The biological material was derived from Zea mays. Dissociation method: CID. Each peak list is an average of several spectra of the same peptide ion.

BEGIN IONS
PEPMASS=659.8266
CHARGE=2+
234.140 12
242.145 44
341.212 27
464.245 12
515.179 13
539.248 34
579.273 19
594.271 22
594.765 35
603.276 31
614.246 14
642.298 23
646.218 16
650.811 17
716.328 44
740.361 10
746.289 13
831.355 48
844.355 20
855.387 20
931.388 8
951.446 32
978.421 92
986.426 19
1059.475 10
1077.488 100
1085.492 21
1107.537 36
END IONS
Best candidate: LQVFDHDMVSK [very high]
Theoretical neutral mass: 1317.6387 Da
Intensity explained: 80%
Bond coverage: 9 of 10
Fragment matches:
  234.140 y2
  242.145 b2
  341.212 b3
  464.245 y4
  515.179 internal FDHD
  539.248 y9^2
  579.273 y5
  594.271 y10-18^2
  594.765 y10-17^2
  603.276 y10^2
  650.811 precursor-18^2
  716.328 y6
  740.361 b6
  831.355 y7
  855.387 b7
  978.421 y8
  986.426 b8
  1059.475 y9-18
  1077.488 y9
  1085.492 b9